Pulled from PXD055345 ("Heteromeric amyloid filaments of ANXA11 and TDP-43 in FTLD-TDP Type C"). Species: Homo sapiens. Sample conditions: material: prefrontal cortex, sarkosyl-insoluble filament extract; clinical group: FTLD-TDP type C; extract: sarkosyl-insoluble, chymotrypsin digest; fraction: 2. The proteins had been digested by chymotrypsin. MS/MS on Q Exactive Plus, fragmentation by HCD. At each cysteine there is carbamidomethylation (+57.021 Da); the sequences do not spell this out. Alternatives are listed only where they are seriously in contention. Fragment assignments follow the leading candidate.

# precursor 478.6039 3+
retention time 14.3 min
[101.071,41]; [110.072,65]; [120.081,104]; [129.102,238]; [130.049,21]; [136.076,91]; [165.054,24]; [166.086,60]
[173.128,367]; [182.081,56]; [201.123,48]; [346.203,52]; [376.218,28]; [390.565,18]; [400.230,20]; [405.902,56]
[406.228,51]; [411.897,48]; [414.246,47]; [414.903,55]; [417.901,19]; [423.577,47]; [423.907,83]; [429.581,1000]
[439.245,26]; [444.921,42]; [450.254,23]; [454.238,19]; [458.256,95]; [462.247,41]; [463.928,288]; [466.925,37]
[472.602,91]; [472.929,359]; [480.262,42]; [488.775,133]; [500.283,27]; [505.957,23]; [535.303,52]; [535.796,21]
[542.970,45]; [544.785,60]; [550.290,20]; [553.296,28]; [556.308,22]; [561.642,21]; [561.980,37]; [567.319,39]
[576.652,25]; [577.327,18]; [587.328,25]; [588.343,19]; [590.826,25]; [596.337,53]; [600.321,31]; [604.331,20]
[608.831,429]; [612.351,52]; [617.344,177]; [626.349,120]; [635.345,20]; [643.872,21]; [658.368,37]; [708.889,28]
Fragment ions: {"166.086": "y1 +F", "535.303": "y5", "346.203": "y6^2+ +R", "488.775": "y8^2+ +RE", "553.296": "y9^2+ +E", "617.344": "y10^2+ +K", "411.897": "y10^3+", "444.921": "y11^3+ +V", "201.123": "b2 +TV", "458.256": "b4 +KE", "450.254": "b7^2+ +RER", "480.262": "y8-17^2+", "544.785": "y9-17^2+", "608.831": "y10-17^2+", "658.368": "y11-17^2+", "590.826": "b10-17^2+", "626.349": "b11-17^2+", "173.128": "a2", "472.602": "precursor-18^3+", "472.929": "precursor-17^3+", "414.246": "int(KER)", "120.081": "F immonium"}
Shortlist:
1) TVKERERARAAF | confident
Modifications: none
Theoretical neutral mass: 1432.7899 Da
Explained intensity: 46%
Backbone bonds with an ion: 7 of 11
Source protein: PHD finger protein 24 (PHF24, Q9UPV7)
Location: 291-302
Organism: Homo sapiens
Observed mass: 1432.790 Da